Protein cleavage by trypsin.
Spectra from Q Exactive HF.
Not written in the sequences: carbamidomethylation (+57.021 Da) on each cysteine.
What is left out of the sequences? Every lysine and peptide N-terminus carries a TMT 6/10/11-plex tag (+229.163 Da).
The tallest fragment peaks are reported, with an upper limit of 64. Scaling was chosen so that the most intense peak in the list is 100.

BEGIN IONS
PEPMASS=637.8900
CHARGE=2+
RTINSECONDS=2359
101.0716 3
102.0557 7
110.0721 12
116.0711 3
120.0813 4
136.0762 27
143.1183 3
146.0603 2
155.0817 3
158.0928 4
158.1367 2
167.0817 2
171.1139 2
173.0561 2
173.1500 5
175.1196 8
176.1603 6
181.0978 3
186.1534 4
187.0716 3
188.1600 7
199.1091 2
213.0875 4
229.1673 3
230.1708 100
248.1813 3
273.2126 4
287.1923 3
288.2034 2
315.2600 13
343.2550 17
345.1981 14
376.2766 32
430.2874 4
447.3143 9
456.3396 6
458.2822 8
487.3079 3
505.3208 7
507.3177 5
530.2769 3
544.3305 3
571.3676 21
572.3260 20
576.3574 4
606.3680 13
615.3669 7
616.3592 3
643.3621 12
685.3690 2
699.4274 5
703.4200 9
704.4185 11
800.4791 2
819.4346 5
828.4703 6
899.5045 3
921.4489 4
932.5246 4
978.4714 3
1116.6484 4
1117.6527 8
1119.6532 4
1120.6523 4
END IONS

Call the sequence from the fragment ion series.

Charge 2+ and m/z 637.8900 put the neutral mass of the precursor at 1273.765 Da.

y fragments, read from the C-terminus, starting with one water and one proton (19.018):
y1 376.2766: +357.2588 = K(+229.16)
y2 447.3143: +71.0377 = A
y3 576.3574: +129.0431 = E
y4 704.4185: +128.0611 = Q
y6 932.5246: +228.1061 = a gap consistent with D + L/I, or E + V, or M + P
Last y ion to MH+: 342.25 = L/I with the terminal +229.16

b ions in order from the N-terminus, measured from a proton (1.007):
b1 343.2550: +342.2477 = L/I with the terminal +229.16
b2 456.3396: +113.0846 = L/I
b3 571.3676: +115.0280 = D
b4 699.4274: +128.0598 = Q
b5 828.4703: +129.0429 = E
b6 899.5045: +71.0342 = A
Mass difference, last b ion to MH+ minus H2O: 357.26 = K(+229.16)

This spectrum was matched to LLDQEAK, which has a computed mass of 1273.765 Da. Caveat: nothing in these steps tells L from I.

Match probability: 99%
Interpreted peaks: immonium Q (101.0716) | immonium E (102.0557) | cleaved tag (230.1708) | a1 (315.2600) | b1 (343.2550) | y1 (376.2766) | y2-NH3 (430.2874) | y2 (447.3143) | b2 (456.3396) | b3 (571.3676) | y3 (576.3574) | b4 (699.4274) | y4 (704.4185) | a5 (800.4791) | b5 (828.4703) | b6 (899.5045) | y6 (932.5246)